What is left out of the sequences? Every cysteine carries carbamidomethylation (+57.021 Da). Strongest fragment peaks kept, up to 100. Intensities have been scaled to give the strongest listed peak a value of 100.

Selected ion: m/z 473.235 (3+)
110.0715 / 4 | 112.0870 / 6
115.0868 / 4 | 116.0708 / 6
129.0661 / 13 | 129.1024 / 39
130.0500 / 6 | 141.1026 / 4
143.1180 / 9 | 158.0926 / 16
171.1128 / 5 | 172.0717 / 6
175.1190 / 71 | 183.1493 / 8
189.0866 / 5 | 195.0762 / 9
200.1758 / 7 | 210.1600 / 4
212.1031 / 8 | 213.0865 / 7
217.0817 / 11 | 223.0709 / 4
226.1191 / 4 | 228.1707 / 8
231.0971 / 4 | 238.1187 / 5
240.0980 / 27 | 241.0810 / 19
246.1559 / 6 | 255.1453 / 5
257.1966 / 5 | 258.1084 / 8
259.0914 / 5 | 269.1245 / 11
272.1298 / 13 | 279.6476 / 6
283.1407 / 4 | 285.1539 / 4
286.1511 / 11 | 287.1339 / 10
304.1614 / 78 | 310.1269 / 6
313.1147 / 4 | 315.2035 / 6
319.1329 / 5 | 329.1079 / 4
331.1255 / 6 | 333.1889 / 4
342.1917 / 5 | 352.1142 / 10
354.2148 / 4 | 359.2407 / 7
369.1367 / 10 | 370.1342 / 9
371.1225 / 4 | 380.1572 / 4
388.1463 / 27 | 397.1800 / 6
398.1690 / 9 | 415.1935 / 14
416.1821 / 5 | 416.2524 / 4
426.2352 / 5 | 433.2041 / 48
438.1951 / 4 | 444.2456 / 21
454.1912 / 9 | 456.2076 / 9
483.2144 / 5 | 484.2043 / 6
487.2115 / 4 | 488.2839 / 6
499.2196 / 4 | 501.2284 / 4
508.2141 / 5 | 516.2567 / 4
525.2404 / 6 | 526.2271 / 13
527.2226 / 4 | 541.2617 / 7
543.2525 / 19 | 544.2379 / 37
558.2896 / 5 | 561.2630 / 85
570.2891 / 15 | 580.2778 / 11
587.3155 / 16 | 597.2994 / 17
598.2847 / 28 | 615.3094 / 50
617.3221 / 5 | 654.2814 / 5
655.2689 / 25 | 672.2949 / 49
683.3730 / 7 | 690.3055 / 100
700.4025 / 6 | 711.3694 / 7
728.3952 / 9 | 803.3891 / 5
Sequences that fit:
* KVSENGLEQEER: 0.99
PTMs: none; Theoretical neutral mass: 1416.6845 Da; Matched intensity: 70%; Cleavages seen: 10 of 11; Residues whose order the peaks leave open: K1-V2
Fragment annotation: 112.0870 = immonium R-NH3 | 143.1180 = int(GL-CO) | 158.0926 = y1-NH3 | 171.1128 = int(GL) | 172.0717 = int(NG) | 175.1190 = y1 | 189.0866 = int(SE-CO) | 200.1758 = a2 | 210.1600 = b2-H2O | 217.0817 = int(SE) | 228.1707 = b2 | 231.0971 = int(EE-CO) | 240.0980 = int(EQ-H2O) | 241.0810 = int(EE-H2O) | 258.1084 = int(EQ) | 259.0914 = int(EE) | 272.1298 = y4-H2O^2+ | 279.6476 = b5^2+ | 285.1539 = int(NGL) | 286.1511 = y2-H2O | 287.1339 = y2-NH3 | 304.1614 = y2 | 313.1147 = int(SEN-H2O) | 315.2035 = b3 | 331.1255 = int(SEN) | 388.1463 = int(SENG) | 415.1935 = y3-H2O | 416.1821 = y3-NH3 | 416.2524 = a4 | 426.2352 = b4-H2O | 433.2041 = y3 | 444.2456 = b4 | 541.2617 = b5-NH3 | 543.2525 = y4-H2O | 544.2379 = y4-NH3 | 558.2896 = b5 | 561.2630 = y4 | 587.3155 = a6 | 597.2994 = b6-H2O | 598.2847 = b6-NH3 | 615.3094 = b6 | 672.2949 = y5-H2O | 690.3055 = y5 | 700.4025 = a7 | 711.3694 = b7-NH3 | 728.3952 = b7 | 803.3891 = y6

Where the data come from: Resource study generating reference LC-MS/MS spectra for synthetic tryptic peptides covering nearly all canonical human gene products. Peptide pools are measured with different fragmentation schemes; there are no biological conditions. Sample details: run type: standard. Fragmentation was done with HCD. The sample consists of synthetic peptides.